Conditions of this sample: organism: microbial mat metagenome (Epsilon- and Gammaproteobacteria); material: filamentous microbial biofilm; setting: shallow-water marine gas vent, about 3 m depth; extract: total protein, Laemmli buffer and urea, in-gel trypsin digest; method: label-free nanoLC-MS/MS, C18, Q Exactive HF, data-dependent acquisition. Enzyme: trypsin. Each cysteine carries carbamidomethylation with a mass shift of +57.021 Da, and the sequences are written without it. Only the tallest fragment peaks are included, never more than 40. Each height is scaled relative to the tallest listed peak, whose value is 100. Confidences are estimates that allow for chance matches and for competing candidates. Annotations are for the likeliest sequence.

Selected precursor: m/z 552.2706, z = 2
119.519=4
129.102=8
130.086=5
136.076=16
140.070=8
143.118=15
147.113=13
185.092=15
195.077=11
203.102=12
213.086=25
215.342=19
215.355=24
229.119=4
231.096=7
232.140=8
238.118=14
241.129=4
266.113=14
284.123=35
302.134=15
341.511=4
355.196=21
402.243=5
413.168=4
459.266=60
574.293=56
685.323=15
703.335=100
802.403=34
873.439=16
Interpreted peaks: 232.140 -> y2 +GR; 402.243 -> y4 +GI; 459.266 -> y5 +G; 574.293 -> y6 +N(deam); 703.335 -> y7 +E; 802.403 -> y8 +V; 873.439 -> y9 +A; 231.096 -> b2 +ET; 302.134 -> b3 +A; 685.323 -> y7-H2O; 213.086 -> b2-H2O; 284.123 -> b3-H2O; 203.102 -> a2; 229.119 -> int VE
Peptide call: ETAVEN(deam)GGIGR
Confidence: 99%
Modifications: deamidation on N6
Chemical formula: C44H74N14O19
Error: +1.1 ppm
Bonds covered: 7 of 10
Precursor neutral mass: 1102.527 Da
Residues whose order the peaks leave open: E1-T2, G8-I9, G10-R11